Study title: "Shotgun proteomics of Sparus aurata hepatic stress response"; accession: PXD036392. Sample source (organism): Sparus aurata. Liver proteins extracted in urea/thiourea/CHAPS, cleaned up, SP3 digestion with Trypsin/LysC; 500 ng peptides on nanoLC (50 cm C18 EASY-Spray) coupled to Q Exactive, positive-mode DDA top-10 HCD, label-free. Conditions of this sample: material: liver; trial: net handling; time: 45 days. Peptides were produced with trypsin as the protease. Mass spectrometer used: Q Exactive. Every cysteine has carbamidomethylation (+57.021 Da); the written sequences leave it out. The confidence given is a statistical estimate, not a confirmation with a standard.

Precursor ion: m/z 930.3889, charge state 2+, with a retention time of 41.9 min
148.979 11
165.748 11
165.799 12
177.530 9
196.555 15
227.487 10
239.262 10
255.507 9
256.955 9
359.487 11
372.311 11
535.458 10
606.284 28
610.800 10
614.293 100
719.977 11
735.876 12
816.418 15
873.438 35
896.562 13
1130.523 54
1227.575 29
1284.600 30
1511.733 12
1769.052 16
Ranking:
#1 EDEDSGPPCGPISTNER (90%)
Error: -0.4 ppm; Matched intensity: 59%; Bonds covered: 6 of 16; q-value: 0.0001; From protein: Proteasome activator complex subunit 1 (PSME1, A0A671VJV3); Position in protein: 118-134; Species: Sparus aurata
Identified fragments:
148.979 11 none
165.748 11 none
165.799 12 none
177.530 9 none
196.555 15 none
227.487 10 none
239.262 10 none
255.507 9 none
256.955 9 none
359.487 11 none
372.311 11 none
535.458 10 none
606.284 28 y5
610.800 10 none
614.293 100 y11^2
719.977 11 none
735.876 12 none
816.418 15 y7
873.438 35 y8
896.562 13 none
1130.523 54 y10
1227.575 29 y11
1284.600 30 y12
1511.733 12 none
1769.052 16 none